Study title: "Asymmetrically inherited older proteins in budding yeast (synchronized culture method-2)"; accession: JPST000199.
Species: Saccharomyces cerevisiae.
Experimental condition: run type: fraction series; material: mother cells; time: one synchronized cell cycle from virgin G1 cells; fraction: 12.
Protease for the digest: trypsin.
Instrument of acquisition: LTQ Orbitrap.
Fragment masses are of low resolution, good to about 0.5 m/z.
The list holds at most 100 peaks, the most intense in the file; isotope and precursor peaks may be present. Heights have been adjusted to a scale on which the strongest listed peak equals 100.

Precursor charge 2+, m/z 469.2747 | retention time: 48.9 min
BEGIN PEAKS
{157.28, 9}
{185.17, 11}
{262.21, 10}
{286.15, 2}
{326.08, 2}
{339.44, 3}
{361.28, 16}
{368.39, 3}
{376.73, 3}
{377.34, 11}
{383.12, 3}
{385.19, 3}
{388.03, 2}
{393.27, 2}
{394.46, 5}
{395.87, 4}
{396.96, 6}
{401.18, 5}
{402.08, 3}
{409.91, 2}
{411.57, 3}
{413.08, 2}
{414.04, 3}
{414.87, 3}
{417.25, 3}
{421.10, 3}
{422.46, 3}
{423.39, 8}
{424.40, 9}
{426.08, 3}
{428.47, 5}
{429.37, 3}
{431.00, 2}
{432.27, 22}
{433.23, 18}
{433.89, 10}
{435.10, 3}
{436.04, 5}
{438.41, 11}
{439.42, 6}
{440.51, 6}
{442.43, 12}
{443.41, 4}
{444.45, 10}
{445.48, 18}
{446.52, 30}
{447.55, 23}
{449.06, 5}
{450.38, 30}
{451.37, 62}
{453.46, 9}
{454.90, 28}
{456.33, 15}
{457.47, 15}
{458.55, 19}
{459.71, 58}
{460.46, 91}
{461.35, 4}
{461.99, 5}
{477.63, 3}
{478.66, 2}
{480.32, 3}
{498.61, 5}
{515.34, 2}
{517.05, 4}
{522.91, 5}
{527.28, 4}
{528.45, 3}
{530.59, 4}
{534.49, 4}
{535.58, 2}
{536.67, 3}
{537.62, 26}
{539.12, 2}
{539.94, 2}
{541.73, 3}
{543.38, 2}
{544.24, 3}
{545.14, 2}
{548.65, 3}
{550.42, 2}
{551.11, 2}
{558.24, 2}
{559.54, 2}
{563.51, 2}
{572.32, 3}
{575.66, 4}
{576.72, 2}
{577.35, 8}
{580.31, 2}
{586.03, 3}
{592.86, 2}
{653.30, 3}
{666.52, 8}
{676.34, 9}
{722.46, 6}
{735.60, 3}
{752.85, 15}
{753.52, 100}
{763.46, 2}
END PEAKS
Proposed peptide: AISEGLVSR(+6)
Certainty: 95%
Mods: a heavy SILAC label on R9
Chemical formula: C33[13C]6H70N12O14
Theoretical neutral mass: 936.5336 Da
Error: +1.4 ppm
Intensity explained: 31%
Protein's organism: Saccharomyces cerevisiae
Measured neutral mass: 936.535 Da
Residues the ladder does not order: L6-R9
Matched peaks: a2 at 157.28, b2 at 185.17, y7++ at 377.34, y8++ at 433.89, b5 at 458.55, precursor-H2O++ at 460.46, y5 at 537.62, y6 at 666.52, y7-H2O at 735.60, y7 at 753.52